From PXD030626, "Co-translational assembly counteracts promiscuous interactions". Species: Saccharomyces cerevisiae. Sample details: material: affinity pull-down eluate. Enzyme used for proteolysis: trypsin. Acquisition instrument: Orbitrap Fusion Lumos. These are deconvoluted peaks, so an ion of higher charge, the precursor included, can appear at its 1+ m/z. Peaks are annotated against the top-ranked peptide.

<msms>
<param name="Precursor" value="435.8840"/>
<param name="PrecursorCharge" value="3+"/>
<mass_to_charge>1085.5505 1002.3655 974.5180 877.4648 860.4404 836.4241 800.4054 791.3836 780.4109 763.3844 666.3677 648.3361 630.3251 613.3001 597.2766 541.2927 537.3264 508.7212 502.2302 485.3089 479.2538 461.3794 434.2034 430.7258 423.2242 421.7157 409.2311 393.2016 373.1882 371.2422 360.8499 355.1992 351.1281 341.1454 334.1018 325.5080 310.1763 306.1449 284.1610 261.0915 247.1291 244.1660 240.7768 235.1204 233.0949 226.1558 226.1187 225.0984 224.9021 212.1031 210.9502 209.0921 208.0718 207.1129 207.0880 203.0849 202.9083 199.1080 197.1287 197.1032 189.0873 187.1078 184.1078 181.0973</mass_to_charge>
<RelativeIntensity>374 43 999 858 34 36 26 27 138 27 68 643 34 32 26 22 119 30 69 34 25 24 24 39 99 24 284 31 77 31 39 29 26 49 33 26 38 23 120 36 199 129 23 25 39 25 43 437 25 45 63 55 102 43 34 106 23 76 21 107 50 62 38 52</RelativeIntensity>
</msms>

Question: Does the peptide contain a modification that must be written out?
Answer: The answer is no.

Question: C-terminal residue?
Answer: Arginine, written R.

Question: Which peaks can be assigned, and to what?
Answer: 409.23 y3 +PHR; 537.33 y4 +K; 666.37 y5 +E; 780.41 y6 +N; 877.46 y7 +P; 974.52 y8 +P; 325.51 y8^3; 203.08 b2 +AM; 763.38 y6-NH3; 860.44 y7-NH3; 430.73 y7-NH3^2; 479.25 y8-NH3^2; 1085.55 y9-H2O; 184.11 int. PN-CO; 212.10 int. PN; 226.16 int. KP; 233.09 int. ME-CO; 235.12 int. PH; 261.09 int. ME; 341.15 int. PNE; 355.20 int. EKP

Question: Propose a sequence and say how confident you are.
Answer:
1) AMEPPNEKPHR 99%